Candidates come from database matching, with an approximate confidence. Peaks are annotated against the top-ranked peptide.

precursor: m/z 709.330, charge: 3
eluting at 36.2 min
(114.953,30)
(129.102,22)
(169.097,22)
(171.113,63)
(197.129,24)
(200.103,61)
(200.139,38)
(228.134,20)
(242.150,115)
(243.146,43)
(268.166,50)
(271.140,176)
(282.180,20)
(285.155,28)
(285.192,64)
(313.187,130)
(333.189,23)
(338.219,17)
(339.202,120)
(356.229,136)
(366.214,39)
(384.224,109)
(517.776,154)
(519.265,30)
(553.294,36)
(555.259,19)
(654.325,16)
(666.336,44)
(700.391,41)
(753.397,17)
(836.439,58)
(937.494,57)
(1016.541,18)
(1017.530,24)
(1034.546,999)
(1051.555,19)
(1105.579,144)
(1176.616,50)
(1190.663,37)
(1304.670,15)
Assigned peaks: no ion series assigned
Possible sequences:
#1 EYAPDWVMHLAAESHVDR | 0.60
Probable second peptide in the scan: LGAAAPTGLFWGTR [z=2] - 171.11 -> b2; 242.15 -> b3; 313.19 -> b4; 333.19 -> y3; 384.22 -> b5; 519.27 -> y4; 666.34 -> y5; 836.44 -> y7; 937.49 -> y8; 1034.55 -> y9; 1105.58 -> y10; 1176.62 -> y11; 1304.67 -> y13

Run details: Organism: Akkermansia muciniphila ATCC BAA-835. Sample details: strain: MucT (ATCC BAA-835); material: cells; medium: basal medium; treatment: vehicle control; time: 12 h. For digestion, trypsin was used. Fragmentation: HCD; instrument: Orbitrap Exploris 480.